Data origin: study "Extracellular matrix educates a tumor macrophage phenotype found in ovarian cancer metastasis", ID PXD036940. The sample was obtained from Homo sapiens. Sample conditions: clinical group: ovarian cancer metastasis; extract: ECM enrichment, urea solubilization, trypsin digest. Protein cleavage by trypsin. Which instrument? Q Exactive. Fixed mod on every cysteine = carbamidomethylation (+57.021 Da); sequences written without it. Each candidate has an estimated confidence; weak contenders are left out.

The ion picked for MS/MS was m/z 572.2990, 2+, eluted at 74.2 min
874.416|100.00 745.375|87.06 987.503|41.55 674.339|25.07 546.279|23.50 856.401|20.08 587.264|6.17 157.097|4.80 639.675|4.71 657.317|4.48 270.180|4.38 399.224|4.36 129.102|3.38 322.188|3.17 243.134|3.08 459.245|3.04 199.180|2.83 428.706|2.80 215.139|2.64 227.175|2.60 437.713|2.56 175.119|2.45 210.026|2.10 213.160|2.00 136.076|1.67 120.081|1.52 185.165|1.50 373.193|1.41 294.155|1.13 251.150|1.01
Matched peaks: y7 (874.416); y6 (745.375); y8 (987.503); y5 (674.339); y4 (546.279); y7-H2O (856.401); b1 (157.097); y5-NH3 (657.317); b2 (270.180); b3 (399.224); a1 (129.102); y2 (322.188); int LE (243.134); y3 (459.245); y7-H2O²⁺ (428.706); int LE-CO (215.139); y7²⁺ (437.713); y1 (175.119); immonium F (120.081); y6²⁺ (373.193)
Peptide: (+43.01)-LLEAQSHFR - very likely
Modified residues: carbamylation on the N-terminus
Calculated mass: 1142.5833 Da
Error: +0.2 ppm
Explained intensity: 93%
Bond coverage: 8 of 8
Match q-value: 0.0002
From protein: Spectrin alpha chain, non-erythrocytic 1 (SPTAN1, Q13813)
Measured neutral mass: 1142.583 Da
Stretches of unproven order: none